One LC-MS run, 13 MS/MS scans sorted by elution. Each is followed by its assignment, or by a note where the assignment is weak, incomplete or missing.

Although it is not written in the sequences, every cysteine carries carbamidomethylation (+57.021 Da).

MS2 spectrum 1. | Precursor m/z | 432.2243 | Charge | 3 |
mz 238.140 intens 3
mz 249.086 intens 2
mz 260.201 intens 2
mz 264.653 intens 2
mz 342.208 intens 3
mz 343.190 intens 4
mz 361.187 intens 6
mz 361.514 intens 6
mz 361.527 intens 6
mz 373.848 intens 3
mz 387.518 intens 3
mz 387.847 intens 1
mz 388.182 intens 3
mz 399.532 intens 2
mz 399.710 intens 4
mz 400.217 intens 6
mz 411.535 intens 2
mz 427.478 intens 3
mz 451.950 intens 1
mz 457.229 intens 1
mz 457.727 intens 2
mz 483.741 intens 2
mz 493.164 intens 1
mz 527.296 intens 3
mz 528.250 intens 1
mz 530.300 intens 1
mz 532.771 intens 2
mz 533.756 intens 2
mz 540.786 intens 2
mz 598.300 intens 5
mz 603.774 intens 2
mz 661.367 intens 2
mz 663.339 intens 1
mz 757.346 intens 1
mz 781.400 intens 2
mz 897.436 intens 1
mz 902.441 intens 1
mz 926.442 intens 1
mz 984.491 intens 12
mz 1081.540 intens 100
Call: VNPAN[Deamidated]DRPSAPR
ID confidence: 98%
Peak identities:
527.296 y5
399.710 y7^2
457.229 y8^2
984.491 y9
1081.540 y10
361.187 y10^3
598.300 y11^2
781.400 y7-NH3
483.741 y9-H2O^2

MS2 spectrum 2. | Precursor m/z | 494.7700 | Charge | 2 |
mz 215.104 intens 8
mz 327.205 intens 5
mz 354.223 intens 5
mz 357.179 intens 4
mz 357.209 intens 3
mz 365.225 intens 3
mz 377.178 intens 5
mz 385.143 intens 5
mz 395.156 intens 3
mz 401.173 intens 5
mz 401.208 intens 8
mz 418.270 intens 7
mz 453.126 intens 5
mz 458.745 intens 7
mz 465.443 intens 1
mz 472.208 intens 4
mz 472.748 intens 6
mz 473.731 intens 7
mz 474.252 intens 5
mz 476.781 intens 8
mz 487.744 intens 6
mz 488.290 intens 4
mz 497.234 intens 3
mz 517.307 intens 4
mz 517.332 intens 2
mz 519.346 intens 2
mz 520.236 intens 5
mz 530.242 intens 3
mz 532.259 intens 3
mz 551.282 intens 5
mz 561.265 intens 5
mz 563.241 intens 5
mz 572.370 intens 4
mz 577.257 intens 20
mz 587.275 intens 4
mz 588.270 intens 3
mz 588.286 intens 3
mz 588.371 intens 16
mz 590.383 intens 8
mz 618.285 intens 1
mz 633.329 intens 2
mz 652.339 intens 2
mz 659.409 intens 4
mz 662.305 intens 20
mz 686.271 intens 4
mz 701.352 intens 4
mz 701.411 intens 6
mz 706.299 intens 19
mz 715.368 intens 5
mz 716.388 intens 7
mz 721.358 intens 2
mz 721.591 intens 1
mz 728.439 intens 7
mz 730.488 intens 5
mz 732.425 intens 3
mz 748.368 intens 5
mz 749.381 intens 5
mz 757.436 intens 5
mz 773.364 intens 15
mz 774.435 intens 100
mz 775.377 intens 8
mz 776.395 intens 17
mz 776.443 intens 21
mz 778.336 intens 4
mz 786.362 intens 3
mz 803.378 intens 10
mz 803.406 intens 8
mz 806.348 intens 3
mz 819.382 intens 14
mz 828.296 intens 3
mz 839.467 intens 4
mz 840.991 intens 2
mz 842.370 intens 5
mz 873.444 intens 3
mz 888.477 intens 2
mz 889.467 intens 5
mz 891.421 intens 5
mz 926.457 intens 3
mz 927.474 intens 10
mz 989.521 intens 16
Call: DVN[Deamidated]AAVGTIK
ID confidence: 98%
Peak identities:
418.270 y4
517.332 y5
588.371 y6
659.409 y7
774.435 y8
215.104 b2
401.173 b4
472.208 b5
357.179 int. VN[Deamidated]AA

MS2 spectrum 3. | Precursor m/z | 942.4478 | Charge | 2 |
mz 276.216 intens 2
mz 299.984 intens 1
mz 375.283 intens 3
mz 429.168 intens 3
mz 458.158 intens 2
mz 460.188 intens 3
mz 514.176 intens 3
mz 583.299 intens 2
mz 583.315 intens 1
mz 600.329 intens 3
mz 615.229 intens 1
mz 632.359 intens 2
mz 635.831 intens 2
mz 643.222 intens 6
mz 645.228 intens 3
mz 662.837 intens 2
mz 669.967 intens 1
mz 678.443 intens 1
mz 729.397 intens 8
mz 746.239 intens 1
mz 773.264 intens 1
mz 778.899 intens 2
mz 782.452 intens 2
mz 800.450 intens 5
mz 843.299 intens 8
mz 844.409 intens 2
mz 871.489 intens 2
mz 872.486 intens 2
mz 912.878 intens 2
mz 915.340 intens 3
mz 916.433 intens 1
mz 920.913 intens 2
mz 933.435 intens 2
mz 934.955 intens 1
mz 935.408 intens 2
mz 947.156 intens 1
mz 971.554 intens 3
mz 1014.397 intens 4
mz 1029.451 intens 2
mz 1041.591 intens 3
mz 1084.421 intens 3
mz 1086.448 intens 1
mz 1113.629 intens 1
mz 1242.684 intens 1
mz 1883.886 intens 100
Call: [Delta:H(2)C(2)]-DGEEGEEAAVAAPEEVKK
ID confidence: 40%
Alternatives: other 60%
Peak identities:
632.359 y5
800.450 y7
871.489 y8
1041.591 y10
778.899 y15^2
514.176 b5
643.222 b6
843.299 b8
615.229 a6
933.435 prec-H2O^2
1883.886 prec
872.486 y8 iso1

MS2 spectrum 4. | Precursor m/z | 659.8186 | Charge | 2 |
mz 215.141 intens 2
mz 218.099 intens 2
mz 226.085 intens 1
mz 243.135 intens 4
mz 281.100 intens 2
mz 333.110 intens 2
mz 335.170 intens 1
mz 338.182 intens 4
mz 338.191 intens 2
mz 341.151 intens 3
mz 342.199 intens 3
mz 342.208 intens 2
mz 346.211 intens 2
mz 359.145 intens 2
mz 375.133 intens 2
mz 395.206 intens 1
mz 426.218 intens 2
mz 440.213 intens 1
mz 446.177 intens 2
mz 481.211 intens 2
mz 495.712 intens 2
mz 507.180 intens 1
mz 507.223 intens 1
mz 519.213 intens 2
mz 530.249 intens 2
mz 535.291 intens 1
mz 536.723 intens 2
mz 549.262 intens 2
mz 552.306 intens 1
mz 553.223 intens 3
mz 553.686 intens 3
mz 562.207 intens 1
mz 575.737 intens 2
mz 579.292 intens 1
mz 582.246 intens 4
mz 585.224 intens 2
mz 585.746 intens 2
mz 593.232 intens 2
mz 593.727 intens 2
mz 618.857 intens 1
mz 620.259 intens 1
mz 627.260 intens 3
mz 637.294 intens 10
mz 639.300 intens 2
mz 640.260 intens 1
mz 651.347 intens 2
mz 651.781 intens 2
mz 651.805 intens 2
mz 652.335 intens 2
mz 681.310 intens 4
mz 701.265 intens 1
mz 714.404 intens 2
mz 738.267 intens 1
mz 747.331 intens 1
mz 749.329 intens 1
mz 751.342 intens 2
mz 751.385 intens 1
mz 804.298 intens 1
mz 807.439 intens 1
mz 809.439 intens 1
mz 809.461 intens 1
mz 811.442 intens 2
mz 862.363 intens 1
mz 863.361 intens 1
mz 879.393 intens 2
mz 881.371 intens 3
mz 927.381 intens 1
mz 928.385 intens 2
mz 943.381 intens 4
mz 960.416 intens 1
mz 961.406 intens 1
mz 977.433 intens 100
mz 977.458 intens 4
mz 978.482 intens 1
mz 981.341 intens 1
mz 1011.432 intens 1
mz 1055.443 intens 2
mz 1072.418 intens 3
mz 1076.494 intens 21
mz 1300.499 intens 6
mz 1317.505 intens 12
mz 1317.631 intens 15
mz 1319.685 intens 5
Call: EIVPENPN[Deamidated]SYR
ID confidence: 85%
Alternatives: other 15%
Peak identities:
338.182 y2
637.294 y5
751.342 y6
977.433 y8
1076.494 y9
243.135 b2
342.199 b3
620.259 y5-NH3
862.363 y7-H2O
863.361 y7-NH3
960.416 y8-NH3
530.249 y9-NH3^2
215.141 a2
440.213 int. VPEN
553.223 int. PENPN[Deamidated]
640.260 int. PENPN[Deamidated]S

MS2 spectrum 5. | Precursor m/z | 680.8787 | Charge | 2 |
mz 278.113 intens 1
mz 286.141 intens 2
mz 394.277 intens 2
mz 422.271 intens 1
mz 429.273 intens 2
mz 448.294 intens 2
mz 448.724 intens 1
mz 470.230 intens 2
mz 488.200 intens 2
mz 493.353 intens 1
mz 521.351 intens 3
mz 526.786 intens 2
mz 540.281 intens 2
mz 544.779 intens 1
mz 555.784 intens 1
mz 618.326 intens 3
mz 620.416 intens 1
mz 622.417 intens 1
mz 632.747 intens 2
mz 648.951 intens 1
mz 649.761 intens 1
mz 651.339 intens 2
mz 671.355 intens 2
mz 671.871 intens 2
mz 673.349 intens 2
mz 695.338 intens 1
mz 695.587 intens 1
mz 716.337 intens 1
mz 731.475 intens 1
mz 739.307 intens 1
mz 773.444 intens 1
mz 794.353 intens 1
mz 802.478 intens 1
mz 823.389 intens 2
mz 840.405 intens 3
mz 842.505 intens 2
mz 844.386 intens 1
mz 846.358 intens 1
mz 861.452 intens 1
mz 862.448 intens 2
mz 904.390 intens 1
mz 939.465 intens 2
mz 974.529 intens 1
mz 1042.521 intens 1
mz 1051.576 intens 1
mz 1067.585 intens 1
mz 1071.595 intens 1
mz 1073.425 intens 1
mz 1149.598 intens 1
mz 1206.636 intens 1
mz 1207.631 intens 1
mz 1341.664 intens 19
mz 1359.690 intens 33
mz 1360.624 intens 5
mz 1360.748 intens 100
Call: unassigned

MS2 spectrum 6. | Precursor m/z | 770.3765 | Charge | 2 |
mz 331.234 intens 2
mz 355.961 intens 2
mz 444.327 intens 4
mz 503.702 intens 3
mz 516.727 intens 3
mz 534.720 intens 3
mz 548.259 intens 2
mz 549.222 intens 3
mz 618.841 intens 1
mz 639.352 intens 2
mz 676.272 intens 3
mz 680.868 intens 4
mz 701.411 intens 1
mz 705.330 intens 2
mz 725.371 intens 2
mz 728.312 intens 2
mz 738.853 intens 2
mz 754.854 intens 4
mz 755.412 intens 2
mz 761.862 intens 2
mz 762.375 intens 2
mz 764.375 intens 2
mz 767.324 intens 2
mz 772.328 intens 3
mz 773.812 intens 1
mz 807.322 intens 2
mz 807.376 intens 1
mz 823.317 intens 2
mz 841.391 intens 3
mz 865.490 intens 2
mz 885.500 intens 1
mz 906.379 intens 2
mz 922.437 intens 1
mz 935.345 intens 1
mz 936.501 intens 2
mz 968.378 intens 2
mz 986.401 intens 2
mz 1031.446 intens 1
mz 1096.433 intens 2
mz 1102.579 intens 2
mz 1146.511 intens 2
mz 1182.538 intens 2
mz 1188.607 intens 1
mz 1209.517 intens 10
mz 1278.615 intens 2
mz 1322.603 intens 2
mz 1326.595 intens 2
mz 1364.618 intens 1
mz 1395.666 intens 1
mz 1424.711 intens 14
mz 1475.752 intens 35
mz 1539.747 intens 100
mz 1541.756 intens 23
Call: DM[Oxidation]RQEYEQLIAK
ID confidence: 90%
Peak identities:
331.234 y3
701.411 y6
639.352 y10^2
1424.711 y11
676.272 b5
968.378 b7
1096.433 b8
1209.517 b9
1322.603 b10
761.862 prec-NH3^2
1539.747 prec

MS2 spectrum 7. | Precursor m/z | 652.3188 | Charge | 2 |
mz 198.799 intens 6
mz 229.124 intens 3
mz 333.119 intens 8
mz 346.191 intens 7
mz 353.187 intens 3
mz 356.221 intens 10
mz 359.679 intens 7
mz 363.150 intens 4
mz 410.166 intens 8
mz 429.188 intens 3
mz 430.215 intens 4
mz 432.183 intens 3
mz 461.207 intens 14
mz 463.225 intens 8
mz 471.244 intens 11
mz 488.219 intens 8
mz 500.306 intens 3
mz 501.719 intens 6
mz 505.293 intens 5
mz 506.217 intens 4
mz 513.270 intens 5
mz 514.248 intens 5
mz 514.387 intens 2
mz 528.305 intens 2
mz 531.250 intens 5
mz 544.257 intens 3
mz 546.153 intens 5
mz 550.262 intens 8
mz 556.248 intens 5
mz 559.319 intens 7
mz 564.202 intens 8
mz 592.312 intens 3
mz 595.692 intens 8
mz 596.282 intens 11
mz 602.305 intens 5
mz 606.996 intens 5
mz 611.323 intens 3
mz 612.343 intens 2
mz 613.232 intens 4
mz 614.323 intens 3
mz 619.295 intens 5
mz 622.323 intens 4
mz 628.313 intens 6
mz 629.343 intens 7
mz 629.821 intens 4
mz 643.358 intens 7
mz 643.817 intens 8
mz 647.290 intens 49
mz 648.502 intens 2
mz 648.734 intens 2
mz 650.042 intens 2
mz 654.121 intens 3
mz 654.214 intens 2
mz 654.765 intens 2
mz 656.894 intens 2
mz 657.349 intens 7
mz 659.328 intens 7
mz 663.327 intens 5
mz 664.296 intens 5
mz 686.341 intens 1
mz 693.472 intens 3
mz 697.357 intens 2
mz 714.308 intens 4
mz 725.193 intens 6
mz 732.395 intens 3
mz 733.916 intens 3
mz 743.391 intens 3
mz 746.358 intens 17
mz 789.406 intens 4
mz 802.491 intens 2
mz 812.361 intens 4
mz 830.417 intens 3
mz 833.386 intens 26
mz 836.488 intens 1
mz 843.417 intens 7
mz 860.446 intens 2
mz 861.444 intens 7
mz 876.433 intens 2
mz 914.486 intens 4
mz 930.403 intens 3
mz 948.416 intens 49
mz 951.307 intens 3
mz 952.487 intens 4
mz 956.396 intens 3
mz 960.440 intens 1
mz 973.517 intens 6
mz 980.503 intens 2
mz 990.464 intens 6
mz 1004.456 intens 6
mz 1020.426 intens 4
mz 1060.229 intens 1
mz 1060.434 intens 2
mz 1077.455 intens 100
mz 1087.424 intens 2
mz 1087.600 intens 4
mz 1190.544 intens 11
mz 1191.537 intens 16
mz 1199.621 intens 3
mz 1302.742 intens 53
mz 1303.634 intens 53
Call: ILEDSVWN[Deamidated]GNR
ID confidence: 85%
Alternatives: ILEDSVWNGN[Deamidated]R 10%
Peak identities (first sequence):
461.207 y4
647.290 y5
746.358 y6
833.386 y7
948.416 y8
1077.455 y9
1190.544 y10
356.221 b3
471.244 b4
657.349 b6
843.417 b7
930.403 y8-H2O
1060.434 y9-NH3
643.817 prec-NH3^2
1303.634 prec
1191.537 y10 iso1

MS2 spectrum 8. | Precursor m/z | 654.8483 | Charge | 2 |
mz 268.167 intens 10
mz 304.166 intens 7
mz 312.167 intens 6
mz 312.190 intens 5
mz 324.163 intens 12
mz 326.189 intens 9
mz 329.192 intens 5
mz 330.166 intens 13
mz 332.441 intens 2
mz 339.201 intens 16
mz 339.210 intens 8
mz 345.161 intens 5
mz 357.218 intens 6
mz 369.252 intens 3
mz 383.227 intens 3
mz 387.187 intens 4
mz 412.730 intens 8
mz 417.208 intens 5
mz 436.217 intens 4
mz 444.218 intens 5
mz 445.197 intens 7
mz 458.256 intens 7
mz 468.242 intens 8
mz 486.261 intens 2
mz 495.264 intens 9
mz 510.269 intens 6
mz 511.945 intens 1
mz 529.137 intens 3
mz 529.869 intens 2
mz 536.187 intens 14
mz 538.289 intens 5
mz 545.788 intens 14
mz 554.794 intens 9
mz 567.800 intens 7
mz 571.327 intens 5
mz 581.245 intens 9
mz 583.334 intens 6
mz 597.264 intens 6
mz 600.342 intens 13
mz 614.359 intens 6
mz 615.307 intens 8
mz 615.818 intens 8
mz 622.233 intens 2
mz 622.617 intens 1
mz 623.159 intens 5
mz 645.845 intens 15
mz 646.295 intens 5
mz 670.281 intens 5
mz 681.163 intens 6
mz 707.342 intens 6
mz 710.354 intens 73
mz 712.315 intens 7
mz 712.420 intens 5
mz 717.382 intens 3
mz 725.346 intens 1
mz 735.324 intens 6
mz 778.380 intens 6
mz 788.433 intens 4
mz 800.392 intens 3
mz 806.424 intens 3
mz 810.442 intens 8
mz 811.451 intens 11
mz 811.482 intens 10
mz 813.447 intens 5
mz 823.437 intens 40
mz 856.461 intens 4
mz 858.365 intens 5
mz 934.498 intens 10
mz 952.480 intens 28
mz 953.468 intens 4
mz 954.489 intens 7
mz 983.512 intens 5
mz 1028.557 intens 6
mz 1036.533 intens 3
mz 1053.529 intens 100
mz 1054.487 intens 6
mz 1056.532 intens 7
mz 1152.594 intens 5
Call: GVVTEIIH[Oxidation]DPGR
ID confidence: 90%
Peak identities:
329.192 y3
444.218 y4
710.354 y6
823.437 y7
952.480 y8
1053.529 y9
1152.594 y10
712.420 b7
312.167 y3-NH3
339.201 b4-H2O
468.242 b5-H2O
645.845 prec-H2O^2
330.166 int. VTE

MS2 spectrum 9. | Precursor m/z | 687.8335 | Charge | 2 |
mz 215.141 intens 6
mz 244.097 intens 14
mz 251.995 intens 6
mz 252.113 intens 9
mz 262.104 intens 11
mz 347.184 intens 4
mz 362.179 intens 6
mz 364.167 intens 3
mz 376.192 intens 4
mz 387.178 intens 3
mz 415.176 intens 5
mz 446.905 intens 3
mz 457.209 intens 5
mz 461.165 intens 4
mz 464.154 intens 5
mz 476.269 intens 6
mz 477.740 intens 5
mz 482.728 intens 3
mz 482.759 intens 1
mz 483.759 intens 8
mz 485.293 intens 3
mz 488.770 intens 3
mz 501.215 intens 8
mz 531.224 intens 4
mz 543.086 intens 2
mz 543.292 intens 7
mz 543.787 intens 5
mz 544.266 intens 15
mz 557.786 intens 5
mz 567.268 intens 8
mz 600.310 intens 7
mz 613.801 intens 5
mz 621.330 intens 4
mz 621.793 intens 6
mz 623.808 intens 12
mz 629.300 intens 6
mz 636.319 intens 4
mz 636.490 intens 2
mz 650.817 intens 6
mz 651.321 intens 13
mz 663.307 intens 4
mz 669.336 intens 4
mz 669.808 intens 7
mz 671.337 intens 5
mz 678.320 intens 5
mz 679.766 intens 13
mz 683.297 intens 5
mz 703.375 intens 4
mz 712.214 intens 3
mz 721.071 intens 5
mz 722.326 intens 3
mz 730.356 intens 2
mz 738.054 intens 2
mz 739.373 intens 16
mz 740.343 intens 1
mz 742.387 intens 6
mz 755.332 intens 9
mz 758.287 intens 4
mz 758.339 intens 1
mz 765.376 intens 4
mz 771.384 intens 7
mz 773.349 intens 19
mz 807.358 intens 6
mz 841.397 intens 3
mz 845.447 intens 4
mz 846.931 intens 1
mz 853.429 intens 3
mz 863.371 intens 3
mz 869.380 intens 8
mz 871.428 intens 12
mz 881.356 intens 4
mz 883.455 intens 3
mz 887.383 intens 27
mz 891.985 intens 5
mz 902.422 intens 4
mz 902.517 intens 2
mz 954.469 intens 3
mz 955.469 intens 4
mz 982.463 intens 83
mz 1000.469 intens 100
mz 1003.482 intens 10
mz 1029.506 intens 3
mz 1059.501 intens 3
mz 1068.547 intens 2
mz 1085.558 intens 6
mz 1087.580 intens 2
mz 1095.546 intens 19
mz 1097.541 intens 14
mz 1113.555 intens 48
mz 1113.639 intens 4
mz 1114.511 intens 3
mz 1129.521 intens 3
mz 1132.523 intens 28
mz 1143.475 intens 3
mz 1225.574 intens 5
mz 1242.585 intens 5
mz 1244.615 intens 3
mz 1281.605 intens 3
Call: EIETYHNLLEGG
ID confidence: 99%
Peak identities:
262.104 y3
739.373 y7
902.422 y8
1003.482 y9
1132.523 y10
773.349 b6
387.178 b6^2
887.383 b7
1000.469 b8
1113.555 b9
1242.585 b10
621.793 b10^2
244.097 y3-H2O
1114.511 y10-H2O
755.332 b6-H2O
869.380 b7-H2O
982.463 b8-H2O
1095.546 b9-H2O
1225.574 b10-NH3
1281.605 b11-H2O
215.141 a2
1085.558 a9

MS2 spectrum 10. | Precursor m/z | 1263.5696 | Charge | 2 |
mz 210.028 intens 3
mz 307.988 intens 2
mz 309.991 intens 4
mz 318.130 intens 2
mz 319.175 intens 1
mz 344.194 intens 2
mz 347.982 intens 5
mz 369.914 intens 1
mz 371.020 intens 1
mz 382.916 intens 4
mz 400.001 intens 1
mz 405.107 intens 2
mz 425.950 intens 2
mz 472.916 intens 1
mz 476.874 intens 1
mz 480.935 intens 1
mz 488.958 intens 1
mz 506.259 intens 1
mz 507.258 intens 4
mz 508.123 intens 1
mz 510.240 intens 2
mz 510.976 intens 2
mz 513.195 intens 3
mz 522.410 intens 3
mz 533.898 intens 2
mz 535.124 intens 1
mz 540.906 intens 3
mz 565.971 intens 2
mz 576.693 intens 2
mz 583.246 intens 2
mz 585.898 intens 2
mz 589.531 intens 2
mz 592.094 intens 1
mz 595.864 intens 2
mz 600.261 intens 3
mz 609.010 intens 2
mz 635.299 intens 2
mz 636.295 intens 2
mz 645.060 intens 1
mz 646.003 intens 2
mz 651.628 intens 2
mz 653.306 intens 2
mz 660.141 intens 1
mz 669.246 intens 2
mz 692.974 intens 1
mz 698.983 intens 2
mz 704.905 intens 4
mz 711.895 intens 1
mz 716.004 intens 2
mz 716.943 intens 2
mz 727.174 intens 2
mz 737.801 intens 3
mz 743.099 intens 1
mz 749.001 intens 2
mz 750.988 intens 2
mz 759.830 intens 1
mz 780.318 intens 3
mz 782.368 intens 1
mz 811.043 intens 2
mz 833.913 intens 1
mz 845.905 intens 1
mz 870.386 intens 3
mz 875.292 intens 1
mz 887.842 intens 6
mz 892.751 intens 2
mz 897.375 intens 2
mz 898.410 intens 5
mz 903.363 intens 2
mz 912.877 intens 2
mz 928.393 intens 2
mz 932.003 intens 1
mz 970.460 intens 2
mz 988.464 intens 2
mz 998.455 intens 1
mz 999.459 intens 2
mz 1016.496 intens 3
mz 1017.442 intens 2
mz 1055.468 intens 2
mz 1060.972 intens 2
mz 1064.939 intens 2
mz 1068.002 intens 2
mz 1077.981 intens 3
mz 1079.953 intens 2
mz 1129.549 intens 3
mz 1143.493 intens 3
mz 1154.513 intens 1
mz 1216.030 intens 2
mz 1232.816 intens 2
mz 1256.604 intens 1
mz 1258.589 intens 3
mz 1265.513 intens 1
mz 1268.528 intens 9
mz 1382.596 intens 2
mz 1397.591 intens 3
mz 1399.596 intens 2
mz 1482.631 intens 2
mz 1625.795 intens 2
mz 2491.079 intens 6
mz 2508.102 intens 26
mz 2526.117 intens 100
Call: EIETYH[Oxidation]NLLEGGQEDFESSGAGK
ID confidence: 35%
Alternatives: other 65%
Peak identities:
506.259 y6
635.299 y7
782.368 y8
1154.513 y11
1268.528 y13
1397.591 y14
1077.981 y20^2
636.295 b5
1129.549 b9
1258.589 b10
998.455 b8-H2O
999.459 b8-NH3
2526.117 prec

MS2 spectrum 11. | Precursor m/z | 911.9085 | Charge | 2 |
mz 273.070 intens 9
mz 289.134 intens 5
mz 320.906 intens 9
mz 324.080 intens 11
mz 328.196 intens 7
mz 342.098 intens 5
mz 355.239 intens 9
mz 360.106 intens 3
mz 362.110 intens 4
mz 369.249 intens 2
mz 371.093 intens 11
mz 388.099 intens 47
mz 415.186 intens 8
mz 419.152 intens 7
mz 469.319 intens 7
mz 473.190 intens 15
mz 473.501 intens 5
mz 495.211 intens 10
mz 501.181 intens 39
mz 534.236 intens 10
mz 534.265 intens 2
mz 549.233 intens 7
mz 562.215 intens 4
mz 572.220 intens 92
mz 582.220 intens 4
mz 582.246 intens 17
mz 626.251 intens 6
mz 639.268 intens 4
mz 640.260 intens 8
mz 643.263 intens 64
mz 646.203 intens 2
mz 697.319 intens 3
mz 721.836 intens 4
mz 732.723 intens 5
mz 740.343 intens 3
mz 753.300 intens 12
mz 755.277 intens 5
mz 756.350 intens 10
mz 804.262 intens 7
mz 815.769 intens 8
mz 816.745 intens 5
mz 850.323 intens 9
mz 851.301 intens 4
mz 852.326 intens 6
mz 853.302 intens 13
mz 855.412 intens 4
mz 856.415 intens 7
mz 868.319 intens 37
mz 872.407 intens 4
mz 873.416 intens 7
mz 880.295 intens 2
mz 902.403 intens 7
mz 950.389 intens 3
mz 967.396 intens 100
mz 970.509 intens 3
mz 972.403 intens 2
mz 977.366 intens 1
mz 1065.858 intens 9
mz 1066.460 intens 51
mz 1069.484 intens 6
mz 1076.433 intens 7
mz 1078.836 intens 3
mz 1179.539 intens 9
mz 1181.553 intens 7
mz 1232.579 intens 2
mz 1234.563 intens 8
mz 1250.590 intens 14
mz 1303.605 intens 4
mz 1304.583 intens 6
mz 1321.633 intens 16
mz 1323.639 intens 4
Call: unknown

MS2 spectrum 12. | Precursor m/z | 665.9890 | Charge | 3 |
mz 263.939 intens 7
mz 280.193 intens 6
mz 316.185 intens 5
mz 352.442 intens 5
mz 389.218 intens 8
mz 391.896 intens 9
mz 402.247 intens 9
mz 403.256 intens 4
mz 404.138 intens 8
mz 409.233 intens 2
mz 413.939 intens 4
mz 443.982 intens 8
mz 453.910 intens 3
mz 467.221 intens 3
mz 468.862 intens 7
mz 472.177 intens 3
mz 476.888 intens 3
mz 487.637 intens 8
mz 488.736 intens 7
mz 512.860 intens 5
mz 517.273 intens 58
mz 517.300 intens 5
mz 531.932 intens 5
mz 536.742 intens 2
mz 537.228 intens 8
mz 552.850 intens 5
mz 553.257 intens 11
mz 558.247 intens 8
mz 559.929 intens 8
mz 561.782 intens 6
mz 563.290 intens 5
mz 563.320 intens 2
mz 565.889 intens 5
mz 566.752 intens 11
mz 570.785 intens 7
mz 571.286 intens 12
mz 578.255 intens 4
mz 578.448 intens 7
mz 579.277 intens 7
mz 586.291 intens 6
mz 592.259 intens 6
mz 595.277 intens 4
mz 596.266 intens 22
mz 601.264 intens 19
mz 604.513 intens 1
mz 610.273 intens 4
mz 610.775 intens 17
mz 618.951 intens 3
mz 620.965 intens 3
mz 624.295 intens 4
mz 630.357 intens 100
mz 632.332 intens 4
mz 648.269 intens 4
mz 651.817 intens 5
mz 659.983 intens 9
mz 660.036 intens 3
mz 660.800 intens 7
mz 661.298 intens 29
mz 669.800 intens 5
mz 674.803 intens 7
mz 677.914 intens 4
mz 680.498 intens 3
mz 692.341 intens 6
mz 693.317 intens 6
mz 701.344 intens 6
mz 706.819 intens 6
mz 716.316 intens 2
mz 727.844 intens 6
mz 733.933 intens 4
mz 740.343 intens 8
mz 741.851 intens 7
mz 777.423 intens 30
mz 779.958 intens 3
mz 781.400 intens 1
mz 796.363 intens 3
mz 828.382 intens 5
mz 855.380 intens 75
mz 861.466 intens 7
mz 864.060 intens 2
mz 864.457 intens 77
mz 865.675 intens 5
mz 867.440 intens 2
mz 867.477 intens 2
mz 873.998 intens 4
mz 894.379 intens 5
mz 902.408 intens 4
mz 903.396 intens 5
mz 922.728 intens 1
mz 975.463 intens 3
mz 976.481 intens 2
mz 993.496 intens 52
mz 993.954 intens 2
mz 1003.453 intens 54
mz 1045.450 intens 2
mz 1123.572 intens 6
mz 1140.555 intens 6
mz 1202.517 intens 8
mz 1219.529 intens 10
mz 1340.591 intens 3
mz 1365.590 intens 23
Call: THN[Deamidated]LEPYFESFIN[Deamidated]NLR
ID confidence: 90%
Peak identities:
402.247 y3
517.273 y4
630.357 y5
777.423 y6
389.218 y6^2
864.457 y7
993.496 y8
1140.555 y9
570.785 y9^2
467.221 b4
596.266 b5
693.317 b6
1003.453 b8
566.752 b9^2
1219.529 b10
610.273 b10^2
740.343 b12^2
976.481 y8-NH3
488.736 y8-NH3^2
561.782 y9-H2O^2
692.341 y11-NH3^2
578.255 b5-H2O
558.247 b9-NH3^2
1202.517 b10-NH3
601.264 b10-H2O^2
674.803 b11-H2O^2
902.408 b15-H2O^2
975.463 a8
659.983 prec-H2O^3

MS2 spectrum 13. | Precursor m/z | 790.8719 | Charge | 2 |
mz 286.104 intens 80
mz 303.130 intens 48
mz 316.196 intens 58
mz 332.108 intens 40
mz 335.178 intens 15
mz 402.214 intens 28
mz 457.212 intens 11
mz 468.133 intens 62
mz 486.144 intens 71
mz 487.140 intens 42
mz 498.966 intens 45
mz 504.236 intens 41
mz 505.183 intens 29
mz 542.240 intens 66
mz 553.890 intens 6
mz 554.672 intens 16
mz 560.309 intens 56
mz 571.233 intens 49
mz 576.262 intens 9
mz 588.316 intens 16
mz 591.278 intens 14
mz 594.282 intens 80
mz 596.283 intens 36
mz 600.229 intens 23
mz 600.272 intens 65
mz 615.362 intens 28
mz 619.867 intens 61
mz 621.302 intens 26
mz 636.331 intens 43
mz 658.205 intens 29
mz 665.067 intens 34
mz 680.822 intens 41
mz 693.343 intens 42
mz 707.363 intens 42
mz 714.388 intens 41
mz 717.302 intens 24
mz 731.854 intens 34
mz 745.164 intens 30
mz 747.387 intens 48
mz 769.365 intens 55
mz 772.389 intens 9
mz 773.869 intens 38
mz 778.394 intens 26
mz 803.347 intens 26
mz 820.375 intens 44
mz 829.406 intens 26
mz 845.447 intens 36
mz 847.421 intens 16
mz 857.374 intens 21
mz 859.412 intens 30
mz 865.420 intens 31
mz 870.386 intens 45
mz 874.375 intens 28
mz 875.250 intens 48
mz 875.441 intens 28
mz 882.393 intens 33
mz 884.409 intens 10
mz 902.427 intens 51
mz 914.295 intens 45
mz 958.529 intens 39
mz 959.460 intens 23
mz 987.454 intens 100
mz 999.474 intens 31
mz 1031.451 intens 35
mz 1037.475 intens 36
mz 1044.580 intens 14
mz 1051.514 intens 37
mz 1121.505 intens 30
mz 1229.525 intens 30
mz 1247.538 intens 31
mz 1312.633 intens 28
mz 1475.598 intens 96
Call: ESN[Deamidated]GDIVSAIMELTT
ID confidence: 80%
Alternatives: other 20%
Peak identities:
594.282 y5
707.363 y6
778.394 y7
865.420 y8
332.108 b3
803.347 b8
874.375 b9
987.454 b10
1247.538 b12
576.262 y5-H2O
847.421 y8-H2O
486.144 b5-H2O
487.140 b5-NH3
1229.525 b12-H2O
959.460 a10

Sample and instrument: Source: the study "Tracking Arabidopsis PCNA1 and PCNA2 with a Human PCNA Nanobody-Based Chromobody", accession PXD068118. The sample under study is from Arabidopsis thaliana. Recorded for this sample: material: flower buds; treatment: pull-down with RFP-Trap; extract: formaldehyde cross-linked RFP-Trap immunoprecipitate. enzyme=trypsin. The instrument used was timsTOF Pro 2.